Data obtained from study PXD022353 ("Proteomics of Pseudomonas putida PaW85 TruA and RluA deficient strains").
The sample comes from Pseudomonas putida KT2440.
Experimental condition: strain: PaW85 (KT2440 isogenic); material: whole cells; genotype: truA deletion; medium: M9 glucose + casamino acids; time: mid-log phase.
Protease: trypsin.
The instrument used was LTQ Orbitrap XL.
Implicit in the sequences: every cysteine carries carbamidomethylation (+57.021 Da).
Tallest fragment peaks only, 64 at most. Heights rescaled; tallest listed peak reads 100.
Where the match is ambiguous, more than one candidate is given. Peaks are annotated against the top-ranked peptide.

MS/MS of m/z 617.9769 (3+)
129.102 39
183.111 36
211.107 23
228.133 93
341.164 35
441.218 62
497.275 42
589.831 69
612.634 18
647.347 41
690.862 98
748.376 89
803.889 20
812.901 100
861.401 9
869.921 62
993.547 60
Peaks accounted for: b2-17 (211.11), b2 (228.13), y3 (441.22), y8^2+ (497.28), y10^2+ (589.83), y11^2+ (647.35), y12^2+ (690.86), y13^2+ (748.38), y14-18^2+ (803.89), y14^2+ (812.90), y15-17^2+ (861.40), y15^2+ (869.92), y8 (993.55)
Candidates, best first:
* LNEDSN(+0.98)GKPLKVDHER (confident, 99%)
Share of listed intensity explained: 86% | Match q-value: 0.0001 | From protein: YicC family protein (PP_5295, Q88C88) | Location: 97-112 | Order not fixed by the main ion series: G7-K8, P9-D13, H14-R16